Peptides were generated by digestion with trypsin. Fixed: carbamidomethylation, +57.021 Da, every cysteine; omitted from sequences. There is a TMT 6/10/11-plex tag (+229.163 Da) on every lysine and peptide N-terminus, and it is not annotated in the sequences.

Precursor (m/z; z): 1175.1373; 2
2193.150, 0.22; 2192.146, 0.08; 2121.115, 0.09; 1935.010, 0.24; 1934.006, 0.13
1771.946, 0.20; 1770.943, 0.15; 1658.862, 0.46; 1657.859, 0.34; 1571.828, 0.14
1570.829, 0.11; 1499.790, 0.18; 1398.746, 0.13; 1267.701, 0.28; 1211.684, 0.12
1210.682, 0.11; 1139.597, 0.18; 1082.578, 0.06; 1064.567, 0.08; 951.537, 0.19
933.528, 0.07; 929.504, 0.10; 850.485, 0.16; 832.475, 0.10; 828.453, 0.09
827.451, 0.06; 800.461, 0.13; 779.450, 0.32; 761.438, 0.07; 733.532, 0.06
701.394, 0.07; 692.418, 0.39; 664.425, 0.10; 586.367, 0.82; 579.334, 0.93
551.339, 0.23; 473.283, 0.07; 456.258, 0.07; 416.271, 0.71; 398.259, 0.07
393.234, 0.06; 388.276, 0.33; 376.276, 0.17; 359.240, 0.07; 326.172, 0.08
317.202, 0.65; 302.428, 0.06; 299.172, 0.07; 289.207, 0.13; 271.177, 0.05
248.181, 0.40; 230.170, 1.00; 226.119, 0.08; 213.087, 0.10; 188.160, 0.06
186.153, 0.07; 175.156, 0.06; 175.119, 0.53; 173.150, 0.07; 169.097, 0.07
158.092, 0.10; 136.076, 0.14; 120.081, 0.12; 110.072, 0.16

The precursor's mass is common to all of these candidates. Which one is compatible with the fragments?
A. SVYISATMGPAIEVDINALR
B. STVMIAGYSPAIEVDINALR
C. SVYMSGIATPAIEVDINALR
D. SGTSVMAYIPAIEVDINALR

Choice A (SVYISATMGPAIEVDINALR). Count of matched b and y ions: 24 for A, 12 for B, 14 for C and 11 for D.

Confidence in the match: 99%
Assigned peaks: y1+ 175.12, y3+ 359.24, y4+ 473.28, y5+ 586.37, y6+ 701.39, y7+ 800.46, y8+ 929.50, y11+ 1210.68, y12+ 1267.70, y13+ 1398.75, y14+ 1499.79, y15+ 1570.83, y16+ 1657.86, y17+ 1770.94, y18+ 1934.01, b1+ 317.20, b2+ 416.27, b3+ 579.33, b4+ 692.42, b5+ 779.45, b6+ 850.49, b7+ 951.54, b8+ 1082.58, b9+ 1139.60, y1-NH3+ 158.09, y2-NH3+ 271.18, y4-NH3+ 456.26, b2-H2O+ 398.26, b5-H2O+ 761.44, b6-H2O+ 832.48, b7-H2O+ 933.53, b8-H2O+ 1064.57, a1+ 289.21, a2+ 388.28, a3+ 551.34, a4+ 664.43, int. PA 169.10, int. GPA 226.12, int. INA 299.17, Y immonium 136.08, tag ion 230.17, y11+ isotope 1211.68, y15+ isotope 1571.83, y16+ isotope 1658.86, y17+ isotope 1771.95, y18+ isotope 1935.01